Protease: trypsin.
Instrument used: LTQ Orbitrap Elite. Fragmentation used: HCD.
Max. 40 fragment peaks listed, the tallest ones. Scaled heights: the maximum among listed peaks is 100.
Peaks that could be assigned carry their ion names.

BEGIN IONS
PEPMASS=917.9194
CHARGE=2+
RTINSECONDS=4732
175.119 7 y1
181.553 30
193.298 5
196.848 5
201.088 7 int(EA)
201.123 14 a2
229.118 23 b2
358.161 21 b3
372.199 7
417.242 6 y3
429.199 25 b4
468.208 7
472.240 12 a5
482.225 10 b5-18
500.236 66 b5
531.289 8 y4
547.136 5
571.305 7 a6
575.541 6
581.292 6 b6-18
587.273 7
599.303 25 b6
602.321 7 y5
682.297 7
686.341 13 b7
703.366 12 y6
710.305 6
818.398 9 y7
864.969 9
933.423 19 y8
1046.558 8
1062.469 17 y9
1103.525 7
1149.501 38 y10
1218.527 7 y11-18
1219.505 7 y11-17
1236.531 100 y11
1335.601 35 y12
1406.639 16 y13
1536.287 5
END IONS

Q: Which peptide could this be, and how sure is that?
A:
* DLEAAVSSEDDTANLER (99%)

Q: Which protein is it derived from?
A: Immunity-related GTPase family M protein 3 (Igtp, Q9DCE9), residues 297 to 313.

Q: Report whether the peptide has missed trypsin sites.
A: None.

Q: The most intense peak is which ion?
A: m/z 1236.531 is y11: the last 11 residues (SSEDDTANLER), charge 1+.